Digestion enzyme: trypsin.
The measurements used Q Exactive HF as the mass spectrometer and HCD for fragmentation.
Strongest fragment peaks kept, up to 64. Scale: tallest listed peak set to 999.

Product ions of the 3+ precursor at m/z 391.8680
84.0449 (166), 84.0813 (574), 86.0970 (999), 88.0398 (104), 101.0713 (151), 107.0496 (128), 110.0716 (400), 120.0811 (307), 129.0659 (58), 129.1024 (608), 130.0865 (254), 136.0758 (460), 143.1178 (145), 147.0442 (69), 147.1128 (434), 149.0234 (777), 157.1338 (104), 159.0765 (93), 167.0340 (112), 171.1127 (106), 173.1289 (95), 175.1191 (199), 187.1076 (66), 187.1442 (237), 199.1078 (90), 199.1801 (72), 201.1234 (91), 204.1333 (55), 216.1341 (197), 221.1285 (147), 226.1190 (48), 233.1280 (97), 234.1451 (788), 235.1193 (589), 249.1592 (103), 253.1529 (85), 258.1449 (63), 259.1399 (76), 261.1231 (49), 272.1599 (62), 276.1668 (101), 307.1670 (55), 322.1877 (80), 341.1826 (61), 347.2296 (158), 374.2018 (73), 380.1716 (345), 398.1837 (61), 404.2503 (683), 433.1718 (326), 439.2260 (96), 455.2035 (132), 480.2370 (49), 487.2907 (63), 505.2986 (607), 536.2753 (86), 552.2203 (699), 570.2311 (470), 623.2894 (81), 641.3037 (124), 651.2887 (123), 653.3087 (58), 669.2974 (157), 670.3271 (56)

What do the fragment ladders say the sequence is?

The precursor ion at m/z 391.8680 carries charge 3+, so its neutral mass is 1172.582 Da.

y ladder, read from the C-terminal end, beginning with water plus a proton (19.018):
y1 147.1128: +128.0950 = K
y2 234.1451: +87.0323 = S
y3 347.2296: +113.0845 = L/I
y4 404.2503: +57.0207 = G
y5 505.2986: +101.0483 = T
Gap between the last y ion and the whole peptide (MH+): 668.29 = an unresolved gap

In the b series, reading runs from the N-terminus and begins at a proton (1.007):
b2 235.1193: +234.1120 = perhaps A + Y, or F + S, or H + P (order unknown)
b3 398.1837: +163.0644 = Y
b4 455.2035: +57.0198 = G
b5 570.2311: +115.0276 = D
b6 669.2974: +99.0663 = V

These steps get as far as <234.1120>YGDVTGLSK, leaving the gaps open. L is written for L/I.

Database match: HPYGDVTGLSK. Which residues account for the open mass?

234.1120 Da is HP, whose residues add up to 234.112.
Calculated mass 1172.583 Da; observed 1172.582 Da.

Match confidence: very high, 99%
Marked peaks: 84.0813 = imm(K-NH3) | 86.0970 = imm(L/I) | 88.0398 = imm(D) | 110.0716 = imm(H) | 129.1024 = y1-H2O | 130.0865 = y1-NH3 | 136.0758 = imm(Y) | 143.1178 = int(GL-CO) | 147.1128 = y1 | 159.0765 = int(TG) | 171.1127 = int(GL) | 173.1289 = int(VT-CO) | 201.1234 = int(VT) | 216.1341 = y2-H2O | 233.1280 = int(PY-CO) | 234.1451 = y2 | 235.1193 = b2 | 253.1529 = y5++ | 258.1449 = int(VTG) | 261.1231 = int(PY) | 272.1599 = int(TGL) | 347.2296 = y3 | 380.1716 = b3-H2O | 398.1837 = b3 | 404.2503 = y4 | 433.1718 = int(PYGD) | 455.2035 = b4 | 487.2907 = y5-H2O | 505.2986 = y5 | 552.2203 = b5-H2O | 570.2311 = b5 | 641.3037 = a6 | 651.2887 = b6-H2O | 669.2974 = b6